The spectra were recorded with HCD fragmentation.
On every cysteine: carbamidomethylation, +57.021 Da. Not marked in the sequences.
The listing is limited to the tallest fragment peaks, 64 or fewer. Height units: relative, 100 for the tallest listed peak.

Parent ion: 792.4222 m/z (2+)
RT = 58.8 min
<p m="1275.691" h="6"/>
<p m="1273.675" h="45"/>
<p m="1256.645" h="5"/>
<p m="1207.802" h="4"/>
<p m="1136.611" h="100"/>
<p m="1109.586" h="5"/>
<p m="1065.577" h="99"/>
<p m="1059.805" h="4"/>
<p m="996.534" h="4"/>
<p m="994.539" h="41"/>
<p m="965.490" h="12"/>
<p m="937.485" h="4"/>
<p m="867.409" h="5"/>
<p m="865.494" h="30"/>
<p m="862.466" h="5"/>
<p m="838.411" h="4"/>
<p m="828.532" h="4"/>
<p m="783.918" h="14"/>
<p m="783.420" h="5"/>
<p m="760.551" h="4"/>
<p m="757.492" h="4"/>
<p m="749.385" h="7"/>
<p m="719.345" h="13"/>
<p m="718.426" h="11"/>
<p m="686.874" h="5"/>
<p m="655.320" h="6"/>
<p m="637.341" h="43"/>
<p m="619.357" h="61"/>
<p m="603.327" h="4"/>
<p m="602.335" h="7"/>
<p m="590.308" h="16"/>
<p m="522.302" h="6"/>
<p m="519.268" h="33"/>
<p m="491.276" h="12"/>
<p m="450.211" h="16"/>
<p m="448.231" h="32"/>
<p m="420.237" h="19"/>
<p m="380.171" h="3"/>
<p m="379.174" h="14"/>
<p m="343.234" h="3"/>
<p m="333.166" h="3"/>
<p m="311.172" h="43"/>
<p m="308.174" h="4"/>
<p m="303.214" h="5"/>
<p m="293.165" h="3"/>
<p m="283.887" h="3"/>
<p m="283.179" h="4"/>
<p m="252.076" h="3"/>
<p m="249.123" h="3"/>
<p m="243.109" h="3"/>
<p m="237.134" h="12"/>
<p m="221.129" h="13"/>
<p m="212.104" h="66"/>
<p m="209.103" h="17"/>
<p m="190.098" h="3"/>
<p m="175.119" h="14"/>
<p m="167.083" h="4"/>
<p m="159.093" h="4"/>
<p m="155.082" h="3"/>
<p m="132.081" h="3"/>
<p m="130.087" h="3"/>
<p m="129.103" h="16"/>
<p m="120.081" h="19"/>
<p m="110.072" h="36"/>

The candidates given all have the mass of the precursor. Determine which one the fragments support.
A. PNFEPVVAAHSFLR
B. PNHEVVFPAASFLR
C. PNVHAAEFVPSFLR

C, peptide PNVHAAEFVPSFLR.

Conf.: 99%
Annotation: 1136.61 is y10, 1065.58 is y9, 212.10 is b2, 619.36 is y5, 1273.68 is y11, 637.34 is y11^2+, 311.17 is b3, 994.54 is y8, 110.07 is imm H, 519.27 is b5, 448.23 is b4, 865.49 is y7, 120.08 is imm F, 420.24 is a4, 209.10 is internal-HA, 590.31 is b6, 175.12 is y1, 719.35 is b7, 965.49 is b9, 237.13 is internal-VH, 491.28 is a5, 718.43 is y6, 602.34 is y5-NH3, 522.30 is y4, 783.42 is p-H2O^2+, 686.87 is y12^2+, 1256.65 is y11-NH3, 308.17 is internal-VHA, 283.18 is a3, 293.17 is b3-H2O